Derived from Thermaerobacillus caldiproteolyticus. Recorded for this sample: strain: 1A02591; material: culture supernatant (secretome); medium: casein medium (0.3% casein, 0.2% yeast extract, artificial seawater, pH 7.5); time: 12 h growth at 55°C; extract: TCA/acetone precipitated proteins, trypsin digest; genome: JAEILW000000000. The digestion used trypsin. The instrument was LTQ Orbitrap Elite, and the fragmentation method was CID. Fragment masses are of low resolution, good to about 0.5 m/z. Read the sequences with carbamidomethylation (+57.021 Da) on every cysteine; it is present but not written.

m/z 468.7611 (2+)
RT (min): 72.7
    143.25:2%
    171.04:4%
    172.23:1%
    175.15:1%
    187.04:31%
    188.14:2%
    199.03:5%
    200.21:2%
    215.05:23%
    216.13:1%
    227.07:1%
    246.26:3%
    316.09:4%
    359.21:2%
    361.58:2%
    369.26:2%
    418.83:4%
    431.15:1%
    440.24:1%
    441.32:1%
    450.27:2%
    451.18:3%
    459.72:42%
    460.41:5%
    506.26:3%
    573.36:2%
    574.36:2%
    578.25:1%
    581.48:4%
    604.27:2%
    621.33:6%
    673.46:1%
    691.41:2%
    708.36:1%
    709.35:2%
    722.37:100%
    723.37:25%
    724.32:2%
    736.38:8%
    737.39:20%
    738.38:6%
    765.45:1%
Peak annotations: [(175.15, "y1"), (187.04, "a2"), (215.05, "b2"), (246.26, "y2"), (316.09, "b3"), (359.21, "y3"), (361.58, "y6^2"), (459.72, "precursor-H2O^2"), (506.26, "y4"), (621.33, "y5"), (722.37, "y6"), (723.37, "y6 isotope")]
Best candidate: TITDFIAR [99%]
Modified residues: none | Elemental formula: C42H69N11O13 | Share of listed intensity explained: 73% | Bond coverage: 6 of 7 | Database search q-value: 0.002 | Protein's organism: Thermaerobacillus caldiproteolyticus | Observed mass: 935.508 Da